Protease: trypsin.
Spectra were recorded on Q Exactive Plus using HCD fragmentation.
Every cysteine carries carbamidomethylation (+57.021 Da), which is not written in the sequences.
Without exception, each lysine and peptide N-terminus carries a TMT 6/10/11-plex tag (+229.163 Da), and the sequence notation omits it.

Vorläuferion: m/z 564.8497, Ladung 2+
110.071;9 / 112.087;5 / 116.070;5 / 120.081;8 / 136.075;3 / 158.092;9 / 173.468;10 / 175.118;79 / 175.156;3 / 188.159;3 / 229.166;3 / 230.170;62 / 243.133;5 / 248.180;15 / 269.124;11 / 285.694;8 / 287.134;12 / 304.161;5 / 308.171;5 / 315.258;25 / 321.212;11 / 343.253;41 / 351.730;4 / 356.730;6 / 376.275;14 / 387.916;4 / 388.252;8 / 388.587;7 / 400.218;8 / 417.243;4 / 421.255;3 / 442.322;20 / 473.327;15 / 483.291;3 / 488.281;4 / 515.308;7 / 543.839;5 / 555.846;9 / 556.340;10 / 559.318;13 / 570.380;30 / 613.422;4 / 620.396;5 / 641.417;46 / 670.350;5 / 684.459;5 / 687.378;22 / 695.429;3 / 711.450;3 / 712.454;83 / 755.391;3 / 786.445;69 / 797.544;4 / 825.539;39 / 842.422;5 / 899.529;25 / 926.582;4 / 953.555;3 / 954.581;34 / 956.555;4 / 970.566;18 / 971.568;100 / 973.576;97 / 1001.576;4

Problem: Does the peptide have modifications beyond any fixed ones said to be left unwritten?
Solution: No.

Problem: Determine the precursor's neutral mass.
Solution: 1127.685 Da, found by subtracting 1.00728 from the m/z and multiplying the difference by 2.

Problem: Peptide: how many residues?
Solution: Length: 8 residues.

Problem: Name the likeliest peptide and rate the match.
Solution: IVQAALER 99%

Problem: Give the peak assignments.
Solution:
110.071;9 none / 112.087;5 Imm-R-NH3 / 116.070;5 none / 120.081;8 none / 136.075;3 none / 158.092;9 y1-NH3+ / 173.468;10 none / 175.118;79 y1+ / 175.156;3 none / 188.159;3 none / 229.166;3 none / 230.170;62 cleaved tag / 243.133;5 internal-LE / 248.180;15 none / 269.124;11 none / 285.694;8 none / 287.134;12 y2-NH3+ / 304.161;5 y2+ / 308.171;5 none / 315.258;25 a1+ / 321.212;11 none / 343.253;41 b1+ / 351.730;4 none / 356.730;6 none / 376.275;14 none / 387.916;4 none / 388.252;8 none / 388.587;7 none / 400.218;8 y3-NH3+ / 417.243;4 y3+ / 421.255;3 none / 442.322;20 b2+ / 473.327;15 none / 483.291;3 none / 488.281;4 y4+ / 515.308;7 none / 543.839;5 none / 555.846;9 parent-H2O++ / 556.340;10 parent-NH3++ / 559.318;13 y5+ / 570.380;30 b3+ / 613.422;4 a4+ / 620.396;5 none / 641.417;46 b4+ / 670.350;5 y6-NH3+ / 684.459;5 a5+ / 687.378;22 y6+ / 695.429;3 b5-NH3+ / 711.450;3 none / 712.454;83 b5+ / 755.391;3 none / 786.445;69 y7+ / 797.544;4 a6+ / 825.539;39 b6+ / 842.422;5 none / 899.529;25 none / 926.582;4 a7+ / 953.555;3 none / 954.581;34 b7+ / 956.555;4 none / 970.566;18 none / 971.568;100 none / 973.576;97 none / 1001.576;4 none

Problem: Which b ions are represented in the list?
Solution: b1, b2, b3, b4, b5, b6 and b7.

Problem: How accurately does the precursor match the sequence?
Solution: Against the calculated m/z of 564.8506, the error is -1.5 ppm.